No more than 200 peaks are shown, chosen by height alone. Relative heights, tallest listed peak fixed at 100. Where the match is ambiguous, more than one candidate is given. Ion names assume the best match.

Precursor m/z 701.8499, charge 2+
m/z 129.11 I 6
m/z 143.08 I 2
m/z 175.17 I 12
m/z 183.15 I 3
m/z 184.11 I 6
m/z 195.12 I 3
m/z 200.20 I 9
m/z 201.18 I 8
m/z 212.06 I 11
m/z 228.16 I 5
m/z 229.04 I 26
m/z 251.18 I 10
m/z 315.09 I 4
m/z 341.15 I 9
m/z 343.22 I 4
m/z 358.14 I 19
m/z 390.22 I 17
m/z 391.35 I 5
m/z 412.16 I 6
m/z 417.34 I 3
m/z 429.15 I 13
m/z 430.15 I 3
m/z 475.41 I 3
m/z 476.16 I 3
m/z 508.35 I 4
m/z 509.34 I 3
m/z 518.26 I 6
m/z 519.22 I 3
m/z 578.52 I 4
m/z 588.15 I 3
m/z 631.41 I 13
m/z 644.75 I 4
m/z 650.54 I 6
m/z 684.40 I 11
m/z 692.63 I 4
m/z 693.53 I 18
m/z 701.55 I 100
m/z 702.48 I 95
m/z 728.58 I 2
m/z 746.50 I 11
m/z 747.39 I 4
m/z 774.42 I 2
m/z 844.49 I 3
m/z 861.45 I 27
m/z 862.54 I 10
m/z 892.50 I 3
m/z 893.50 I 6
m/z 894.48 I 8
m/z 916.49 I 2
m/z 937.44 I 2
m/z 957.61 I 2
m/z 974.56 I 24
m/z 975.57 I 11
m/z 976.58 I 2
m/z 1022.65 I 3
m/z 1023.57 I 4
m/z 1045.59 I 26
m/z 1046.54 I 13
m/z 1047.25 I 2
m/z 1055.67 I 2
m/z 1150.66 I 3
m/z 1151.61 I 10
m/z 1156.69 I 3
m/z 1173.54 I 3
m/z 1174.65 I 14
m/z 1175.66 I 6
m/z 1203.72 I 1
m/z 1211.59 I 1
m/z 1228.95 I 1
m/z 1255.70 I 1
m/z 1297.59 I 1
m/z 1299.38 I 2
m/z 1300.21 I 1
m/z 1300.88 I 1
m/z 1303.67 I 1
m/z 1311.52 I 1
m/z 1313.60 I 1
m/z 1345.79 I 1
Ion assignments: 175.17 = y(1), 212.06 = b(2)-NH3, 229.04 = b(2), 341.15 = b(3)-NH3, 358.14 = b(3), 390.22 = y(3), 391.35 = y(3) isotope, 412.16 = b(4)-NH3, 429.15 = b(4), 430.15 = b(4) isotope, 518.26 = y(4), 588.15 = y(10)++, 631.41 = y(5), 644.75 = y(11)++, 728.58 = y(6)-H2O, 746.50 = y(6), 747.39 = y(6) isotope, 844.49 = y(7)-NH3, 861.45 = y(7), 862.54 = y(7) isotope, 957.61 = y(8)-NH3, 974.56 = y(8), 975.57 = y(8) isotope, 1045.59 = y(9), 1046.54 = y(9) isotope, 1156.69 = y(10)-H2O, 1174.65 = y(10), 1175.66 = y(10) isotope, 1211.59 = b(11)-NH3
Sequences that fit:
1. NNEALDDLKSQR, 99%
PTMs: none | Formula: C56H95N19O23 | Theoretical neutral mass: 1401.6848 Da | Precursor mass error: +0.3 ppm | Protein match: Endoplasmic reticulum junction formation protein lunapark (LNPK, Q9C0E8) | Taxon: Homo sapiens

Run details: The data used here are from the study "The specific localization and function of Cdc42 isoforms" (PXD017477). The biological material was derived from Homo sapiens. The study asks whether the two splice isoforms of CDC42, the ubiquitous (CDC42u) and the brain isoform (CDC42b), bind different partners. GFP-tagged constitutively active forms of each isoform, and a GFP-only control, were expressed in HEK cells and pulled down with GFP-Trap beads. Co-precipitated proteins were identified by LC-MS/MS with 4 replicates per condition. Conditions of this sample: strain: HEK; material: cell lysate; extract: GFP-Trap immunoprecipitation, on-bead trypsin/LysC digest; time: 2 days after transfection. Proteins were cut into peptides with trypsin. The instrument in this experiment was Orbitrap Fusion; ions were fragmented by HCD. The fragment scans are low resolution (about ±0.5 m/z).